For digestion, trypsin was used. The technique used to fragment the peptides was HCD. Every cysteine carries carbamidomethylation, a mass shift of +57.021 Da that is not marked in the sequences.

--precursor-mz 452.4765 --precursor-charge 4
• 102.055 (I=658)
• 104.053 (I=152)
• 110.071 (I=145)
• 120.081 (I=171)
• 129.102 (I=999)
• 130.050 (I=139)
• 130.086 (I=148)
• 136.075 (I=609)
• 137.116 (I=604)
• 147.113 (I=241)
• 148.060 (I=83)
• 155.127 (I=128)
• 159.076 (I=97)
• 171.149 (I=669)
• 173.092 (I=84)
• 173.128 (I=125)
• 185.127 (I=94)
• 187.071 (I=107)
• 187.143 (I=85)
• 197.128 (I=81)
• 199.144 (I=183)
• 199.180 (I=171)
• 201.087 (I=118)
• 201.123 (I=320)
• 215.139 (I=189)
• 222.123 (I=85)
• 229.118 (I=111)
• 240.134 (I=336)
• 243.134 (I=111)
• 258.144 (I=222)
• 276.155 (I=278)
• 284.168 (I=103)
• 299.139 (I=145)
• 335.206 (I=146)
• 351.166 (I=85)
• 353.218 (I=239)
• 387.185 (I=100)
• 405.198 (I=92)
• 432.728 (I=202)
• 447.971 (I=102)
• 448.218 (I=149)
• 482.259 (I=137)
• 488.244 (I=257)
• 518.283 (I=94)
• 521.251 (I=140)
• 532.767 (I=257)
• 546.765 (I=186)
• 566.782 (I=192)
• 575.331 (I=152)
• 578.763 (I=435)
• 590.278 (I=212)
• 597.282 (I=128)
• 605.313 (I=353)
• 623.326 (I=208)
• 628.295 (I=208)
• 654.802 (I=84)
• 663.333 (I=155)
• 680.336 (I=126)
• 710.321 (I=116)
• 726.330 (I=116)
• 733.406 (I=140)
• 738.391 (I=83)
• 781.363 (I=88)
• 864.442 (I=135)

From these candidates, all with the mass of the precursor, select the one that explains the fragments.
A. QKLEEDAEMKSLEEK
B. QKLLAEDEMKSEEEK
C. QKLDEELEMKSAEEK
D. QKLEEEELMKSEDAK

Answer: A
Matched b and y ions stand at 11 for A, 3 for B, 5 for C and 3 for D.

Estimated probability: 99%
Assignments: 129.102: y1-H2O | 102.055: immonium E | 605.313: y5 | 240.134: b2-NH3 | 276.155: y2 | 532.767: y9²⁺ | 488.244: y8-H2O²⁺ | 147.113: y1 | 353.218: b3-NH3 | 258.144: y2-H2O | 590.278: y10²⁺ | 432.728: y7²⁺ | 120.081: b2-H2O²⁺ | 104.053: immonium M | 448.218: precursor-NH3⁴⁺ | 130.086: y1-NH3 | 733.406: y6 | 482.259: b4-NH3 | 864.442: y7 | 710.321: y12-H2O²⁺ | 726.330: b6-NH3 | 447.971: precursor-H2O⁴⁺ | 387.185: y3-H2O | 518.283: y4 | 405.198: y3 | 654.802: y11²⁺